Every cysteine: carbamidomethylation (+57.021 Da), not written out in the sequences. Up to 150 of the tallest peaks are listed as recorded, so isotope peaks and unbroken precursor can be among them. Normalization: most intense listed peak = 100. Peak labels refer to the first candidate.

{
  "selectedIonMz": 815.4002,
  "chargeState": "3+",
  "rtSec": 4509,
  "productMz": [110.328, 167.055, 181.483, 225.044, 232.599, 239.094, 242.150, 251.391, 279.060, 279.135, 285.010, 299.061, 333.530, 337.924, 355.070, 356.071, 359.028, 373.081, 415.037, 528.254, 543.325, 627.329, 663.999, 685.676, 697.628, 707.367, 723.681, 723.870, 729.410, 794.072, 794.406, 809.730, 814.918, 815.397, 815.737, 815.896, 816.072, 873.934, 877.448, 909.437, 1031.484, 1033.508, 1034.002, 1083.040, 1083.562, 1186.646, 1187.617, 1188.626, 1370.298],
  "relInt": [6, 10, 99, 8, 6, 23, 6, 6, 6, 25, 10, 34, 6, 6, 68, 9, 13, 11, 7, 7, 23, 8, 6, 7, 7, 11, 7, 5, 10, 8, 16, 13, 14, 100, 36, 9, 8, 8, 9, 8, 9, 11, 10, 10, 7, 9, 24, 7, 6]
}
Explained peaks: b4 (528.254), y5 (543.325), b5 (627.329), y12(2+) (707.367), y6 (729.410), p-CH4SO(3+) (794.072), p-CH4SO(3+) iso1 (794.406), p-NH3(3+) (809.730), y14(2+) (873.934), y15-CH4SO(2+) (877.448), y15(2+) (909.437), b8 (1031.484), y10 (1187.617), y10 iso1 (1188.626)
Sequence: LYNHVAM(+15.99)WPEQSDKWPTAVR [highly likely, 90%]
Calculated mass: 2443.1743 Da
Matched intensity: 21%
Backbone bonds with an ion: 7 of 19
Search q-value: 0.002
Source protein: Leucine--tRNA ligase, cytoplasmic (LARS1, Q9P2J5)
Protein positions: 686-705
Species: Homo sapiens
Neutral mass: 2443.179 Da
Order taken from the database: L1-H4, M7-W8, P9-E10, Q11-K14, P16-R20

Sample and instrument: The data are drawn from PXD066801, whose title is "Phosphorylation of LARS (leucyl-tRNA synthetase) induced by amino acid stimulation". Material from Homo sapiens was analysed. Recorded for this sample: strain: HEK293T; material: cells; genotype: overexpression of FLAG-tagged LARS; extract: anti-FLAG affinity purification, in-gel digest of LARS band. The digest was prepared with trypsin. The data come from Orbitrap Eclipse.